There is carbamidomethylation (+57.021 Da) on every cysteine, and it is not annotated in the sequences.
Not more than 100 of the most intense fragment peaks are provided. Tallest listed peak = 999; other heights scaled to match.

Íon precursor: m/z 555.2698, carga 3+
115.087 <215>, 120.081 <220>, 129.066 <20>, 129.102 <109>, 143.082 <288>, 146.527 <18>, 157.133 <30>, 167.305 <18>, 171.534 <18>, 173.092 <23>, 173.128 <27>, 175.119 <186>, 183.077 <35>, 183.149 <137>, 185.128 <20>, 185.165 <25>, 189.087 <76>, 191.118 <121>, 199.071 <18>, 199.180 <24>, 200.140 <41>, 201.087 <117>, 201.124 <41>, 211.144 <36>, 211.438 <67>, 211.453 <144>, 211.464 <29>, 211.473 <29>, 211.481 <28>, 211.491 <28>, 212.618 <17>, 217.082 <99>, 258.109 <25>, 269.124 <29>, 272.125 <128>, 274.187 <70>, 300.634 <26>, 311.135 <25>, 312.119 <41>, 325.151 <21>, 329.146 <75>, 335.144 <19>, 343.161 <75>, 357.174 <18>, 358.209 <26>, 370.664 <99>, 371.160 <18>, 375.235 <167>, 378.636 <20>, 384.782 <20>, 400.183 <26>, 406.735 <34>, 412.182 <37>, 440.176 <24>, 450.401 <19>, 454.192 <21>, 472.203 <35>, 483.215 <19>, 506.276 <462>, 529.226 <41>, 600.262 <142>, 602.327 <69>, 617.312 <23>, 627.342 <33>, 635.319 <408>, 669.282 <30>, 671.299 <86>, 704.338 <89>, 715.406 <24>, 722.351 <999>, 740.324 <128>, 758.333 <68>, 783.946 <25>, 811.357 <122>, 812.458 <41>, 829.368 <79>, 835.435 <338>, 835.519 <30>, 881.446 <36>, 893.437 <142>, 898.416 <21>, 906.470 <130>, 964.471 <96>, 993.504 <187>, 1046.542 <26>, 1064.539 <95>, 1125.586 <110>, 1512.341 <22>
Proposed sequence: AAEAEQASALSEMTVR (prob. 99%)
Modifications: none | Molecular formula: C67H114N20O27S | Theoretical neutral mass: 1662.7883 Da | Error: -0.4 ppm | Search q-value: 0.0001 | Protein's organism: Synechocystis sp. | Precursor neutral mass: 1662.788 Da
Identified fragments: a2 (115.087) | b2 (143.082) | internal AL-CO (157.133) | internal AE-CO (173.092) | internal LS-CO (173.128) | y1 (175.119) | internal AE-H2O (183.077) | internal AL (185.128) | internal SE-CO (189.087) | internal SE-H2O (199.071) | internal AE (201.087) | internal LS (201.124) | internal SE (217.082) | internal EQ (258.109) | b3 (272.125) | y2 (274.187) | internal AEQ-H2O (311.135) | b4-H2O (325.151) | internal AEQ (329.146) | b4 (343.161) | y3-NH3 (358.209) | y3 (375.235) | internal AEQA (400.183) | b5-H2O (454.192) | b5 (472.203) | y4 (506.276) | b6 (600.262) | y5-H2O (617.312) | y5 (635.319) | b7 (671.299) | y6-H2O (704.338) | y6 (722.351) | b8-H2O (740.324) | b8 (758.333) | b9-H2O (811.357) | b9 (829.368) | y7 (835.435) | y8 (906.470) | y9 (993.504) | y10 (1064.539)

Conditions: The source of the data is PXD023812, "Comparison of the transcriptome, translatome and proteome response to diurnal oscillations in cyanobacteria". Source species: Synechocystis sp. PCC 6803 substr. GT-I. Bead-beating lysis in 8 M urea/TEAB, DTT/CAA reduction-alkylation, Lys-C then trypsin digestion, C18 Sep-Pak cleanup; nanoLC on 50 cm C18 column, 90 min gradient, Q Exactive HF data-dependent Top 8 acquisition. Sample conditions: strain: PCC 6803 substrain GT-I; material: cells; medium: BG-11; setting: turbidostat photobioreactor, artificial day-night light regime, 7% CO2. The enzyme used for digestion was trypsin. Instrument: Q Exactive HF, HCD.